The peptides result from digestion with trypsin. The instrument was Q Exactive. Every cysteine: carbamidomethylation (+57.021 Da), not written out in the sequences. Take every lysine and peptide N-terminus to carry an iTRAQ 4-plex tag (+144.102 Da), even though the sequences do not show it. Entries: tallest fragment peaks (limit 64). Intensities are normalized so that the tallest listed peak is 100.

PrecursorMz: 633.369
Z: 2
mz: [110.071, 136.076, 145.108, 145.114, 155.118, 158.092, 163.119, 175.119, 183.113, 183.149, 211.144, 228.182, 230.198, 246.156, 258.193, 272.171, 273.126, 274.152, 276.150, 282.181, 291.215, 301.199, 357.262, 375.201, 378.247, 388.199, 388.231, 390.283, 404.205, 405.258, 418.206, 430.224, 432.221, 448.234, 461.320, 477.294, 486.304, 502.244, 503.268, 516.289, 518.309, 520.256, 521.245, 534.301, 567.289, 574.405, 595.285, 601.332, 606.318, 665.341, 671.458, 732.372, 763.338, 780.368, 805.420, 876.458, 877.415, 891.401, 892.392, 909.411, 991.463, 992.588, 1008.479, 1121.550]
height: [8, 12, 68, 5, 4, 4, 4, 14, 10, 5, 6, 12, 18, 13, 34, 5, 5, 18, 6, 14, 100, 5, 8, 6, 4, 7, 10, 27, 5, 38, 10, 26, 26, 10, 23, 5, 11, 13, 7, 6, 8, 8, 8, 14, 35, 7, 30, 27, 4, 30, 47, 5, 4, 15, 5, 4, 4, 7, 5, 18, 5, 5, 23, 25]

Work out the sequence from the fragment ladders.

The neutral mass is 1264.723 Da for the 2+ precursor at m/z 633.369.

y series read C-terminus first; origin at water plus a proton (19.018):
y1 291.215: +272.197 = K(+144.10)
y2 390.283: +99.068 = V
y3 461.320: +71.037 = A
y4 574.405: +113.085 = L/I
y5 671.458: +97.053 = P
y? 992.588: +321.130 = a gap that this step does not resolve
Whole peptide (MH+) minus the last y ion: 273.14 = E with the terminal +144.10

b series read N-terminus first; origin at a proton (1.007):
b1 274.152: +273.145 = E with the terminal +144.10
b2 375.201: +101.049 = T
b3 432.221: +57.020 = G
b4 595.285: +163.064 = Y
b6 805.420: +210.135 = possibly L/I + P (order not shown)
b7 876.458: +71.038 = A
From the last b ion to the whole peptide (MH+ - H2O): 371.26 = possibly K(+144.10) + V (order not shown)

Sequence matched: ETGYPLAVK (theoretical mass 1264.727 Da). The ladders do not distinguish L from I.

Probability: 0.99
Interpreted peaks: {"291.215": "y1", "390.283": "y2", "461.320": "y3", "574.405": "y4", "671.458": "y5", "992.588": "y8", "274.152": "b1", "375.201": "b2", "432.221": "b3", "595.285": "b4", "805.420": "b6", "876.458": "b7", "246.156": "a1", "567.289": "a4", "282.181": "internal-PLA", "136.076": "imm. Y", "145.108": "cleaved tag"}